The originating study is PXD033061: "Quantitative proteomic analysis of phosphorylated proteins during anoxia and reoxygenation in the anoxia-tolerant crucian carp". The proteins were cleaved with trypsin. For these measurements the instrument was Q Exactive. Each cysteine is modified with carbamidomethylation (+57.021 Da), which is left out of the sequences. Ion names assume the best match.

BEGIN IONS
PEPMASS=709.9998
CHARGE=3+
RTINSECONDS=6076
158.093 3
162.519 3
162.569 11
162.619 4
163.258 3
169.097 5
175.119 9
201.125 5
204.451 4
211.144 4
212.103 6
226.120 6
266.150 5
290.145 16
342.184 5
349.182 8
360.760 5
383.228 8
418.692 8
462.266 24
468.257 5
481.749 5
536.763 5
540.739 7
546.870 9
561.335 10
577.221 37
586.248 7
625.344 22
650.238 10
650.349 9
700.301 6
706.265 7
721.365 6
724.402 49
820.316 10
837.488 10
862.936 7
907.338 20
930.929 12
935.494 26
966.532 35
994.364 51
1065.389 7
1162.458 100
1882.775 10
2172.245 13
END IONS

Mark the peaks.
- y1, 175.119
- y2, 290.145
- y5, 577.221
- y6, 706.265
- y7, 820.316
- y8, 907.338
- y9, 994.364
- y11, 1162.458
- b3, 342.184
- b6, 625.344
- b7, 724.402
- b8, 837.488
- b9, 966.532
- y1-NH3, 158.093
- int(PA), 169.097
- int(PI), 211.144
- int(PSVV), 383.228
- int(PASSNE), 586.248

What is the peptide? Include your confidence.
MPIPSVVIEPASSNEGDDDR (prob. 0.99)